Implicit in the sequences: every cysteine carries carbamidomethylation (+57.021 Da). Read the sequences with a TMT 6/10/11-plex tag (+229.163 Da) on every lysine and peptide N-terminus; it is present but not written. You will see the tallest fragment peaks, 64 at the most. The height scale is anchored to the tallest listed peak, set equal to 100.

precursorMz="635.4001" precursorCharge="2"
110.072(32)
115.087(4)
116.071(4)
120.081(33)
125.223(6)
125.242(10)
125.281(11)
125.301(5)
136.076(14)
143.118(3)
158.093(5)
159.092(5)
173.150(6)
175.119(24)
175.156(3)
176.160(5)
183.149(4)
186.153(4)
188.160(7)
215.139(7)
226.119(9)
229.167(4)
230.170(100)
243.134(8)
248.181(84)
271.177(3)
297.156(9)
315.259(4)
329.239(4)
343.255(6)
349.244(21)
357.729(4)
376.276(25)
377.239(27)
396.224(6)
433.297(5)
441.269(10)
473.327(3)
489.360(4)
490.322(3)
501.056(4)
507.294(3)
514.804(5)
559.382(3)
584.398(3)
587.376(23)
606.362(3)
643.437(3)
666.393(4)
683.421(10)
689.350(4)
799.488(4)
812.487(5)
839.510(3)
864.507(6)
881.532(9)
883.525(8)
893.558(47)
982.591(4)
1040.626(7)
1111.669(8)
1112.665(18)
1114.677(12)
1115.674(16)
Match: FPLPQAVLR [very strong, 99%]
Chemical formula: C58[13C]4H101N14[15N]O13; Error: +3.8 ppm; Matched intensity: 46%; Neutral mass: 1268.786 Da; Order not fixed by the main ion series: P2-L3, P4-Q5
Ion assignments: 175.119 y1, 683.421 y6, 893.558 y8, 377.239 b1, 587.376 b3, 812.487 b5, 883.525 b6, 982.591 b7, 158.093 y1-NH3, 271.177 y2-NH3, 666.393 y6-NH3, 349.244 a1, 559.382 a3, 297.156 internal-PQA, 396.224 internal-PQAV, 507.294 internal-PLPQA, 606.362 internal-PLPQAV, 120.081 imm. F, 230.170 tag ion

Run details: Taxonomy: Gadus morhua. Recorded for this sample: material: liver. Proteolytic enzyme: trypsin. Instrument and fragmentation method: Q Exactive, HCD.